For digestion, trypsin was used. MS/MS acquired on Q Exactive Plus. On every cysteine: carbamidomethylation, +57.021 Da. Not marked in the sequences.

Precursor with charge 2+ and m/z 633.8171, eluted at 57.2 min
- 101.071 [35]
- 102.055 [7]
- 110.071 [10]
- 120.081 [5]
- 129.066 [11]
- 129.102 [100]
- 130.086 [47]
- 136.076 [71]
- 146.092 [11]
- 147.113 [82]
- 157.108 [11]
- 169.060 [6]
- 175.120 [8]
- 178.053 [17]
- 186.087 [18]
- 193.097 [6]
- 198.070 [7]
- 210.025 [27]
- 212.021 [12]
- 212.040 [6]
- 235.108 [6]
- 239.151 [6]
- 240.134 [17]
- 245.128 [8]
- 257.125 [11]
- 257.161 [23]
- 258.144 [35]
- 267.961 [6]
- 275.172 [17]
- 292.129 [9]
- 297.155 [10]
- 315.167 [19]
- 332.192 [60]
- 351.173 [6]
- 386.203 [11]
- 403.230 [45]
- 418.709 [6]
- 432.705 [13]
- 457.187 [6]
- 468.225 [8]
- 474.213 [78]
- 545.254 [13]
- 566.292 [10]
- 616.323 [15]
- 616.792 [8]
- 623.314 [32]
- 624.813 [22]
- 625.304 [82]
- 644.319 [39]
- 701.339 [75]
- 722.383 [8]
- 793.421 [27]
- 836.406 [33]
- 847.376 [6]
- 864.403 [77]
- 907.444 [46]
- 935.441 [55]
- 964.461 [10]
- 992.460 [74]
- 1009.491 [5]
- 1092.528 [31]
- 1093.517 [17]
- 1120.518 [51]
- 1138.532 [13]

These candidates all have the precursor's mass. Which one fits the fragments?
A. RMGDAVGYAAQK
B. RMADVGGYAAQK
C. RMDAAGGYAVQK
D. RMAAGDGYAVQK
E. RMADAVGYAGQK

The answer is E. Matched b and y ions per candidate: 4 for A, 6 for B, 8 for C, 4 for D and 19 for E.

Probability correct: 0.99
Peak annotations:
101.071	imm(Q)
129.066	internal-AG
129.102	y1-H2O+
130.086	y1-NH3+
136.076	imm(Y)
147.113	y1+
186.087	internal-GQ
235.108	internal-YA
257.125	internal-AGQ
257.161	y2-H2O+
258.144	y2-NH3+
275.172	y2+
292.129	internal-GYA
315.167	y3-NH3+
332.192	y3+
351.173	b7++
386.203	y4-NH3+
403.230	y4+
432.705	b8++
457.187	b4-NH3+
468.225	b9++
474.213	b4+
545.254	b5+
566.292	y5+
616.323	a6+
623.314	y6+
624.813	precursor-H2O++
625.304	precursor-NH3++
644.319	b6+
701.339	b7+
722.383	y7+
793.421	y8+
836.406	a8+
847.376	b8-NH3+
864.403	b8+
907.444	a9+
935.441	b9+
964.461	a10+
992.460	b10+
1092.528	a11+
1120.518	b11+